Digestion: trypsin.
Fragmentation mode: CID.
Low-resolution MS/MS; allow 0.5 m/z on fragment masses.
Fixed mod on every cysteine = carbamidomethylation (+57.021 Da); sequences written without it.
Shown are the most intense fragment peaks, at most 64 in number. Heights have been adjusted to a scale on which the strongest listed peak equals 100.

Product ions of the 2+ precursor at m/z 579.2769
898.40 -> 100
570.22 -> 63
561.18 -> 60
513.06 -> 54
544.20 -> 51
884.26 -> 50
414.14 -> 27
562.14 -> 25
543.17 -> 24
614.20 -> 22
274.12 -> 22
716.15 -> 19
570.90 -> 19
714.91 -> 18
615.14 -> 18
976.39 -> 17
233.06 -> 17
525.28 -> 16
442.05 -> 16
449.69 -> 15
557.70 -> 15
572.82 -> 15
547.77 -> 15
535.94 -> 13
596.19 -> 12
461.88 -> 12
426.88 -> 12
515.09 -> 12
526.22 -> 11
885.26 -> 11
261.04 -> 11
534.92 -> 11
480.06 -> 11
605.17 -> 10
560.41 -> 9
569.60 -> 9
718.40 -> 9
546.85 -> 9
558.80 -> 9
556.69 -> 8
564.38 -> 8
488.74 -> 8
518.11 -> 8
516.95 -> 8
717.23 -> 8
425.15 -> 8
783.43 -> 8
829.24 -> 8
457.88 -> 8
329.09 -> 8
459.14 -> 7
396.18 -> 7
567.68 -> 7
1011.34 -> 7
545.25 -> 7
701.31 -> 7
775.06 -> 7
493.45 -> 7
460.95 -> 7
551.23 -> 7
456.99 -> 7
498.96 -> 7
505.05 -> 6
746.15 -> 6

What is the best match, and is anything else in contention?
TATPATASQFY - 99%

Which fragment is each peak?
b3 (274.12), y2 (329.09), b5 (442.05), y3 (456.99), b6-H2O (525.28), b6 (543.17), y4 (544.20), y4 isotope (545.25), precursor-H2O²⁺ (570.22), b7-H2O (596.19), b7 (614.20), b8 (701.31), y6 (716.15), y6 isotope (717.23), b9 (829.24), y8 (884.26), y8 isotope (885.26), b10 (976.39)

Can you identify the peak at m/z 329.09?
That's y2 at m/z 329.09, in other words the last 2 residues (FY), charge 1+.

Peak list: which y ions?
y2, y3, y4, y6 and y8.